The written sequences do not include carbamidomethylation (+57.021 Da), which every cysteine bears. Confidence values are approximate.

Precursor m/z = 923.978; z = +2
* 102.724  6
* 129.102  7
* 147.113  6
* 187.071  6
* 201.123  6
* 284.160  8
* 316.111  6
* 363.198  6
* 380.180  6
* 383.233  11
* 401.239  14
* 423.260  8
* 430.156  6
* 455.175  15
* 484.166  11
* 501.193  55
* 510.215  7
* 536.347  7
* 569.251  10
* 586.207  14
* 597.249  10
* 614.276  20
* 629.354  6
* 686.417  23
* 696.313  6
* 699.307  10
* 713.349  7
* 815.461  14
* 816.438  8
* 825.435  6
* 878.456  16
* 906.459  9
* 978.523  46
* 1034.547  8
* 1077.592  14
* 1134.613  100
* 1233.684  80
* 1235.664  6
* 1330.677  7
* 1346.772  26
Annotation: 1134.613 y10, 1233.684 y11, 501.193 b5, 978.523 y8, 1346.772 y12, 686.417 y6, 614.276 b6, 815.461 y7, 1077.592 y9, 484.166 b5-NH3, 597.249 b6-NH3, 713.349 b7, 316.111 b3, 187.071 b2, 363.198 y3, 696.313 b7-NH3, 430.156 b4, 201.123 internal LS
Rank 1: DAENAIVGVYEPLLSTR
Est. probability: 0.99
Modifications: none
Elemental formula: C81H131N21O28
Calculated mass: 1845.9472 Da
Matched intensity: 69%
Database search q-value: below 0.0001
Protein: RagB/SusD family nutrient uptake outer membrane protein (DWX27_13665, A0A3E4KX53)
Position in protein: 43-59
Species: Bacteroides intestinalis
Neutral mass: 1845.941 Da
Residues whose order the peaks leave open: D1-A2, P12-L14, S15-R17

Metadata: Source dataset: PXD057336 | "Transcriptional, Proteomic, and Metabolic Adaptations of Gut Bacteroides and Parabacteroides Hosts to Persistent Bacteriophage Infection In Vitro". The enzyme used for digestion was trypsin. Setup: Orbitrap Exploris 480, HCD.